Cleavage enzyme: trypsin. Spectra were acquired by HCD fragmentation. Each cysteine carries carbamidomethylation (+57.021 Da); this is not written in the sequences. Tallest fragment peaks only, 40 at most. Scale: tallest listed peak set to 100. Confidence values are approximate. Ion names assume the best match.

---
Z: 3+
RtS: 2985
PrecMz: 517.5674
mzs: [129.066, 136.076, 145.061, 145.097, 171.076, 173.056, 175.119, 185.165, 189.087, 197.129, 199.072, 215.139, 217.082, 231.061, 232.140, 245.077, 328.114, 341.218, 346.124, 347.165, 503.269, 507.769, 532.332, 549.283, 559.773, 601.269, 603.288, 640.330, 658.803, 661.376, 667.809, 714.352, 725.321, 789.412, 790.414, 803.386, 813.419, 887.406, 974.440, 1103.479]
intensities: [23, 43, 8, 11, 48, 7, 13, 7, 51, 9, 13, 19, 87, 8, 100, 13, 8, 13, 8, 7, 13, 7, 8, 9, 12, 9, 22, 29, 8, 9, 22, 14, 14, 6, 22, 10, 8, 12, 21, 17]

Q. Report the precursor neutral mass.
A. 1549.680 Da. Working: subtract the proton mass 1.00728 from the m/z, then multiply by 3.

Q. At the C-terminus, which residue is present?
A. That is arginine (R).

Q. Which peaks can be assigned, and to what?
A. 232.140 y2+, 217.082 b2+, 189.087 a2+, 129.066 int(GA), 667.809 y12++, 603.288 y11++, 714.352 y6-NH3+, 725.321 y13++, 175.119 y1+, 245.077 int(DE), 199.072 b2-H2O+, 503.269 y4+, 559.773 y10++, 601.269 y5-NH3+, 346.124 b3+, 328.114 b3-H2O+, 813.419 y7-NH3+, 658.803 y12-H2O++, 145.061 int(SG), 347.165 y3+, 173.056 int(DG)

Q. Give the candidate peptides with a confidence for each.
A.
  TDESGACVIDRDGR: confident